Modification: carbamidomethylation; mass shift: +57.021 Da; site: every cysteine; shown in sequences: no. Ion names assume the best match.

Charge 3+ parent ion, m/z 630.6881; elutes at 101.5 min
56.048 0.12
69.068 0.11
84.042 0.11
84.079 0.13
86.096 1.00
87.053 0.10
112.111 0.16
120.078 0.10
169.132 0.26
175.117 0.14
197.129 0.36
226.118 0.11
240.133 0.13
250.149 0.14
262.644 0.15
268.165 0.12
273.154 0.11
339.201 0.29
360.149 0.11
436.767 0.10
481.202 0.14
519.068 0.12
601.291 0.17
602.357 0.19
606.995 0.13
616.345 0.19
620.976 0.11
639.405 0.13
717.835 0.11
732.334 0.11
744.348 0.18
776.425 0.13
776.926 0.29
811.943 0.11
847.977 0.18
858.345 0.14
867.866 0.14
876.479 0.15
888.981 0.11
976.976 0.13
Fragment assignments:
immonium L/I 86.10
a_1 112.11
immonium F 120.08
a_2 169.13
b_2 197.13
b_3-18 250.15
b_3 268.17
y_3-18 273.15
b_4 339.20
internal AFDF 481.20
b_6 601.29
y_14^2 776.43
y_15^2 811.94
Interpretation: (+26)-IGAAFDFGTLRPILTSGK, 30%
Observed mass: 1889.042 Da

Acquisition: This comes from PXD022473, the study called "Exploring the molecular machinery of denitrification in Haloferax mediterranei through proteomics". The biological material was derived from Haloferax mediterranei ATCC 33500. Proteins were cut into peptides with trypsin. The data were collected using CID fragmentation.